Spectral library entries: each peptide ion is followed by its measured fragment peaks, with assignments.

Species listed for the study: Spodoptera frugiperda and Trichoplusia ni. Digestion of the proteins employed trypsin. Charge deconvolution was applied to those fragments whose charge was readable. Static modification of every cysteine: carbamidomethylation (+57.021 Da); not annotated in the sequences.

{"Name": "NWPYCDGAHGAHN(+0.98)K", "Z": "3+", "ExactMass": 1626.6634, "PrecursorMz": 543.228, "peaks": [[110.07,100,"imm(H)"],[115.09,10],[120.08,18],[126.06,14],[129.07,10],[129.10,82,"y1-H2O"],[130.07,23],[130.09,35,"y1-NH3"],[133.04,13,"imm(C(cam))"],[136.08,84,"imm(Y)"],[138.06,24],[142.06,25],[143.12,9],[144.07,9],[147.11,52,"y1"],[159.09,52,"imm(W)"],[169.08,14],[169.13,14],[171.11,9],[173.13,10],[175.12,55],[181.10,12],[185.09,11],[187.09,9],[187.14,19],[192.10,12],[197.13,12],[199.18,11],[201.12,16],[207.11,9],[215.14,9],[223.11,32],[226.12,11],[233.13,57],[239.08,15],[244.17,18],[251.10,22],[253.09,28],[256.11,30],[261.12,18],[262.14,13,"y2"],[267.12,23],[272.17,23],[273.14,92,"a2"],[301.13,11,"b2"],[377.18,18],[525.23,15],[527.26,19,"y5"],[653.30,10],[655.29,10],[664.31,14,"y6"],[671.35,13],[724.34,24],[745.38,10],[763.34,9],[792.38,15,"y8"],[837.42,12],[907.41,15,"y9"],[920.49,9],[984.49,18],[1067.43,19],[1067.44,24,"y10"],[1230.50,16,"y11"],[1230.51,10]]}
ID confidence: very strong, 99%